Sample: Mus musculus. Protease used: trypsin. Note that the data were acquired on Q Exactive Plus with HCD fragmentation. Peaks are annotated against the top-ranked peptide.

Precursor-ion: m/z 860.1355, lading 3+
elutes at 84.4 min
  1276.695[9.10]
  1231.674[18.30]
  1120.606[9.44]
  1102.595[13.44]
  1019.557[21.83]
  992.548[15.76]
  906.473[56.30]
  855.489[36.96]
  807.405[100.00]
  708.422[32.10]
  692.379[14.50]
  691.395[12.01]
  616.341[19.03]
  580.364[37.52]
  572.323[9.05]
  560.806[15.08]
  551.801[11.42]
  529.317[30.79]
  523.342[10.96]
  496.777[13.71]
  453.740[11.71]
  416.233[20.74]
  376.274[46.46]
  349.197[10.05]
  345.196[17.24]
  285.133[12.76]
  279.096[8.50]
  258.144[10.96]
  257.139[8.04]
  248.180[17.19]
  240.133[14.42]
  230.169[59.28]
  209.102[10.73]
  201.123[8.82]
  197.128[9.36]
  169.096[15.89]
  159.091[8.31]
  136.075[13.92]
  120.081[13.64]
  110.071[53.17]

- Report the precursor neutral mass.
  Neutral mass = 3 × (m/z − 1.00728) = 2577.385 Da.

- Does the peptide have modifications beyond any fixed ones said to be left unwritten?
  Yes, it bears a TMT 6/10/11-plex tag on the N-terminus and a TMT 6/10/11-plex tag on K20.

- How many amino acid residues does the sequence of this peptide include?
  20 residues.

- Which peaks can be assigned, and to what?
  - 110.071: imm(H)
- 120.081: imm(F)
- 136.075: imm(Y)
- 169.096: int(AP)
- 201.123: int(TV)
- 209.102: int(AH)
- 230.169: tag ion
- 240.133: int(APA)
- 257.139: int(HF-CO)
- 258.144: int(TVG)
- 279.096: int(YD)
- 285.133: int(HF)
- 345.196: b1
- 376.274: y1
- 416.233: b2
- 496.777: y6^2
- 523.342: y2
- 529.317: b3
- 580.364: y3
- 616.341: y9^2
- 691.395: y4-NH3
- 692.379: b4
- 708.422: y4
- 807.405: b5
- 855.489: y5
- 906.473: b6
- 992.548: y6
- 1019.557: b7
- 1102.595: b8-H2O
- 1120.606: b8
- 1231.674: y9
- 1276.695: b10

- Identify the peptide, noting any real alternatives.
  (tmt)-DALYDVITVGAPAAHFQGFK(tmt)
Estimated confidence: 0.99

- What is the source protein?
  Type II inositol 3,4-bisphosphate 4-phosphatase (Inpp4b, Q6P1Y8), residues 341 to 360.

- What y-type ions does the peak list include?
  y1, y2, y3, y4, y5, y6 and y9.